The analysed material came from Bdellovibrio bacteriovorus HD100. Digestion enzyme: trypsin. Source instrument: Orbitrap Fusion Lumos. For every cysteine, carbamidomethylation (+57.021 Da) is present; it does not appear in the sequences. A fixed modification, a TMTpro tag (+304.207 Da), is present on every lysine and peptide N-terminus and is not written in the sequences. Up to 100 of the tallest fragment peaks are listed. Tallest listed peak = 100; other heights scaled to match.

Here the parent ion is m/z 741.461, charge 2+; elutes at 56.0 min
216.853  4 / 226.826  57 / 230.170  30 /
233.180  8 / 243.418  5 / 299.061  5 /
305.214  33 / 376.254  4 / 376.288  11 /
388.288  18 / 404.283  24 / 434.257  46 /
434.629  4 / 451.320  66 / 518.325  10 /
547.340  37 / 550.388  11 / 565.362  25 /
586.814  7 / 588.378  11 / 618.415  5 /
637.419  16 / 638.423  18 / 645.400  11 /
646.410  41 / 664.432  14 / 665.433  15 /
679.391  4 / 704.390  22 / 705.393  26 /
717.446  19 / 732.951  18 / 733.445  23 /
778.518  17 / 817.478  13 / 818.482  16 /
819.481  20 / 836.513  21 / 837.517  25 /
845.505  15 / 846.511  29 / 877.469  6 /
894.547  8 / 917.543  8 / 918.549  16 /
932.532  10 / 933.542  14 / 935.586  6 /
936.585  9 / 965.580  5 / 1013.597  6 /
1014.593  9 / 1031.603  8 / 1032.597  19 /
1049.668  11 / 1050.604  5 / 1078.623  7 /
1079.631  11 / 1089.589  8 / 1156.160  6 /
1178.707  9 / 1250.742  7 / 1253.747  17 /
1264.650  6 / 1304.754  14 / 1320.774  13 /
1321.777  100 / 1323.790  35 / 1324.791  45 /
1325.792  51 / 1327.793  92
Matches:
1. ELVAQSVK, 99%
Modifications: only the fixed ones
Theoretical neutral mass: 1480.9110 Da
Share of listed intensity explained: 29%
Bond coverage: 7 of 7
Source protein: Adventurous gliding motility protein U (agmU, Q6MMZ1)
Residues: 828-835
Protein's organism: Bdellovibrio bacteriovorus
Precursor neutral mass: 1480.907 Da
Order not shown by the fragments: none
Fragment matches:
| m/z | ion |
|---|---|
| 451.320 | y1 |
| 434.257 | b1 |
| 646.410 | b3 |
| 547.340 | b2 |
| 305.214 | intact tag |
| 836.513 | y5 |
| 819.481 | y5-NH3 |
| 717.446 | b4 |
| 732.951 | prec-NH3^2 |
| 918.549 | y6-NH3 |
| 637.419 | y3 |
| 845.505 | b5 |
| 550.388 | y2 |
| 932.532 | b6 |
| 1031.603 | b7 |
| 1013.597 | b7-H2O |
| 935.586 | y6 |
| 618.415 | a3 |